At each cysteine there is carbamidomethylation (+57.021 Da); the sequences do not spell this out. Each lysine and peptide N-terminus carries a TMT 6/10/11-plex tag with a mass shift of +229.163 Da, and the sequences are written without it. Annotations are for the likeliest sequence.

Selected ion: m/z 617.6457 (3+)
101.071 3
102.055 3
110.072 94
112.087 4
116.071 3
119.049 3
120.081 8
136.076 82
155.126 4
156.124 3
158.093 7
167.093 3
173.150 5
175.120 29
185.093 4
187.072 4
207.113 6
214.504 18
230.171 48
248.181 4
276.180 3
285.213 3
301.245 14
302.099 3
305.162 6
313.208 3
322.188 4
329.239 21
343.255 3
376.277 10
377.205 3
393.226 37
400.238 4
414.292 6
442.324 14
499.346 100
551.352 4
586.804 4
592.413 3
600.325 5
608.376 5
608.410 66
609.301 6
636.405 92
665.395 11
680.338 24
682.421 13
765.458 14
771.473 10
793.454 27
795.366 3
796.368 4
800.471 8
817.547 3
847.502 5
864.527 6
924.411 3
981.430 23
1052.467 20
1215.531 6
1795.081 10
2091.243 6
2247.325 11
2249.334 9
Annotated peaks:
102.06 → Imm-E
110.07 → Imm-H
112.09 → Imm-R-NH3
120.08 → Imm-F
136.08 → Imm-Y
158.09 → y1-NH3
175.12 → y1
187.07 → internal GE
230.17 → whole tag
301.25 → a1
302.10 → internal GED
305.16 → y2-NH3
322.19 → y2
329.24 → b1
393.23 → y3
400.24 → b5(2+)
442.32 → b2
499.35 → b3
608.41 → a4
609.30 → y5
636.41 → b4
680.34 → y6
795.37 → y7
924.41 → y8
981.43 → y9
1052.47 → y10
1215.53 → y11
Best match: VIGHYAGEDATDAFR - firm, 99%
Modifications: only the fixed ones
Monoisotopic mass: 1849.9162 Da
Share of listed intensity explained: 75%
Backbone bonds with an ion: 13 of 14
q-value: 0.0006
Taxon: Homo sapiens
Neutral mass: 1849.915 Da

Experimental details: The sample was taken from Homo sapiens. Experimental condition: strain: iPSC line with NKX2-1 GFP and SFTPC tdTomato reporters; material: iPSC-derived alveolar epithelial type 2 cells; genotype: doxycycline-inducible KRAS G12D in AAVS1; extract: whole proteome; tmt mix: doxycycline vs vehicle. The protease used was trypsin. MS instrument: Q Exactive HF-X. The peak lists were processed by MaxQuant, which moves fragments of known charge to their 1+ m/z.